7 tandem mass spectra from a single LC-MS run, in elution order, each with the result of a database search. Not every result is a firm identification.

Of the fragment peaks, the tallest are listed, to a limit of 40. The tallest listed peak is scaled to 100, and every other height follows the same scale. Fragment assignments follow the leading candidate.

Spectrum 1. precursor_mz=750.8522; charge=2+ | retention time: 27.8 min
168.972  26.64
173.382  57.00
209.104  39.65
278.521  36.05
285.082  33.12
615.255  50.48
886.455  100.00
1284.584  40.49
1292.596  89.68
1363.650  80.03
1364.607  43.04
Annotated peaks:
| m/z | ion |
|---|---|
| 209.10 | b2 |
| 615.26 | b6 |
| 886.46 | y8 |
| 1292.60 | y12 |
| 1363.65 | y13 |
Candidate sequences: {"HADAGYPEALEEAK": "60%"}

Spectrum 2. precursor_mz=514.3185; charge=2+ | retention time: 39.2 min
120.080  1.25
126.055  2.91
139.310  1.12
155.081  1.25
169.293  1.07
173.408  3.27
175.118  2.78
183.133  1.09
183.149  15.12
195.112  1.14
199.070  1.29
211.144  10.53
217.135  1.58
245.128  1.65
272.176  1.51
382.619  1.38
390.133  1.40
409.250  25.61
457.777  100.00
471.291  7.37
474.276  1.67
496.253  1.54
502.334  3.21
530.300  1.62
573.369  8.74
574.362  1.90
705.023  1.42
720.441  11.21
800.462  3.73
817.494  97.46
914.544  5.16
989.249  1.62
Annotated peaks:
| m/z | ion |
|---|---|
| 120.08 | Imm-F |
| 175.12 | y1 |
| 183.15 | a2 |
| 195.11 | int. PP |
| 211.14 | b2 |
| 217.14 | int. PF-CO |
| 245.13 | int. PF |
| 409.25 | y7^2 |
| 457.78 | y8^2 |
| 502.33 | y4 |
| 530.30 | int. PFATL |
| 573.37 | y5 |
| 720.44 | y6 |
| 800.46 | y7-NH3 |
| 817.49 | y7 |
| 914.54 | y8 |
Candidate sequences: {"IPPFATLIR": "99%"}
Precursor error: -0.2 ppm
From protein: Uncharacterized protein (FEAC_13990, A0A0D8FX99)
Position in protein: 85-93
Stretches of unproven order: T6-I8

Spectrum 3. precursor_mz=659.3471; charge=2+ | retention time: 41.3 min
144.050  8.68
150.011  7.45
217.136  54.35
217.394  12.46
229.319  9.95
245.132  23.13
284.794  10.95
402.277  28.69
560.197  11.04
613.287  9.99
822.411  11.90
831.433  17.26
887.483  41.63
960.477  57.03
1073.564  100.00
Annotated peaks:
| m/z | ion |
|---|---|
| 217.14 | a2 |
| 245.13 | b2 |
| 831.43 | y6 |
| 960.48 | y7 |
| 1073.56 | y8 |
Candidate sequences: {"MIIEDEILWR": "90%"}
Precursor error: -0.2 ppm
From protein: DNA-directed RNA polymerase subunit beta' (rpoC, A0A0D8FX28)
Position in protein: 240-249
Stretches of unproven order: M1-I2, D5-R10

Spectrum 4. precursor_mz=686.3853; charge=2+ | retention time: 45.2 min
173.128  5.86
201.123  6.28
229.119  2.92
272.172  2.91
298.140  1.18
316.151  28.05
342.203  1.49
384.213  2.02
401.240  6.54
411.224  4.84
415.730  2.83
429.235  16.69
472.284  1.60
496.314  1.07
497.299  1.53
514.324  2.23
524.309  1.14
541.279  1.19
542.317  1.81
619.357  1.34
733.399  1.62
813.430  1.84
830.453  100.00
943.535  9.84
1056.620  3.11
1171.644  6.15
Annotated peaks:
| m/z | ion |
|---|---|
| 173.13 | a2 |
| 201.12 | b2 |
| 229.12 | int. LD |
| 272.17 | y2 |
| 298.14 | b3-H2O |
| 316.15 | b3 |
| 342.20 | int. LDL |
| 401.24 | a4 |
| 411.22 | b4-H2O |
| 415.73 | y7^2 |
| 429.24 | b4 |
| 472.28 | y4 |
| 514.32 | a5 |
| 524.31 | b5-H2O |
| 542.32 | b5 |
| 619.36 | y5 |
| 733.40 | y6 |
| 813.43 | y7-NH3 |
| 830.45 | y7 |
| 943.54 | y8 |
| 1056.62 | y9 |
| 1171.64 | y10 |
Candidate sequences: {"SLDLIPNFTVPR": "99%"}
Precursor error: +0.2 ppm
From protein: Protein translocase subunit SecY (secY, A0A0D8FYR4)
Position in protein: 148-159
Stretches of unproven order: S1-L2, T9-V10, P11-R12

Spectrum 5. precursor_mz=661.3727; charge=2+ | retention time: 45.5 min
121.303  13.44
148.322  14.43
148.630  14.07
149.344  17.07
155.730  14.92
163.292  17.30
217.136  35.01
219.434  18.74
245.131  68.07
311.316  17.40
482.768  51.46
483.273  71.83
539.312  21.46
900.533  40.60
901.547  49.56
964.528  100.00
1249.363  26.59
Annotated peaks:
| m/z | ion |
|---|---|
| 217.14 | a2 |
| 245.13 | b2 |
| 482.77 | y8^2 |
| 539.31 | y9^2 |
| 900.53 | y8-CH4SO |
| 964.53 | y8 |
Candidate sequences: {"MLLPALM[Oxidation]TLFR": "60%"}

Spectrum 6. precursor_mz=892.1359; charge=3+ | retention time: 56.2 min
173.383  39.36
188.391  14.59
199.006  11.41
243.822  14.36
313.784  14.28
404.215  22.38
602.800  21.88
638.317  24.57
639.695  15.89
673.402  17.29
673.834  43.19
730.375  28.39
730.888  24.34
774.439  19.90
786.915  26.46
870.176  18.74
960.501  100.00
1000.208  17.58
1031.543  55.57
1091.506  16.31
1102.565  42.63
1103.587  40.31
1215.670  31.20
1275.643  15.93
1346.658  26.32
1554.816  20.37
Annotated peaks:
| m/z | ion |
|---|---|
| 404.22 | y4 |
| 774.44 | y8 |
| 960.50 | y10 |
| 1031.54 | y11 |
| 1091.51 | b11 |
| 1102.57 | y12 |
| 1215.67 | y13 |
| 1275.64 | b13 |
| 1346.66 | b14 |
| 1554.82 | b16-H2O |
Candidate sequences: {"GSDSSANPYLVLAALLAAGETGVIGEAK": "90%"}
Precursor error: -0.1 ppm
From protein: Glutamine synthetase (glnA3, A0A0D8FSF7)
Position in protein: 306-333
Stretches of unproven order: G1-V11, L12-A13, G19-E20, T21-I24, G25-K28

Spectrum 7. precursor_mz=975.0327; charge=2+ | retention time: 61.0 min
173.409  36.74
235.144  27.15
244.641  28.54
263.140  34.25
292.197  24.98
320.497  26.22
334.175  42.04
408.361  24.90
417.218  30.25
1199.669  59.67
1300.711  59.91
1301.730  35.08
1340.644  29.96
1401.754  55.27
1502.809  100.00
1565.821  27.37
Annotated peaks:
| m/z | ion |
|---|---|
| 235.14 | a2 |
| 263.14 | b2 |
| 334.18 | b3 |
| 1199.67 | y10 |
| 1300.71 | y11 |
| 1401.75 | y12 |
| 1502.81 | y13 |
Candidate sequences: {"VYAITTTGEEELLQLLR": "90%"}
Precursor error: -0.4 ppm
From protein: Transcriptional regulator PadR-like family protein (FEAC_18230, A0A0D8FTL1)
Position in protein: 141-157
Stretches of unproven order: V1-Y2, G8-R17

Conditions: Origin (species): Ferrimicrobium acidiphilum DSM 19497. Experimental condition: strain: DSM 19497; material: cells. The sample was digested using trypsin. Instrument and fragmentation method: Orbitrap Fusion, HCD.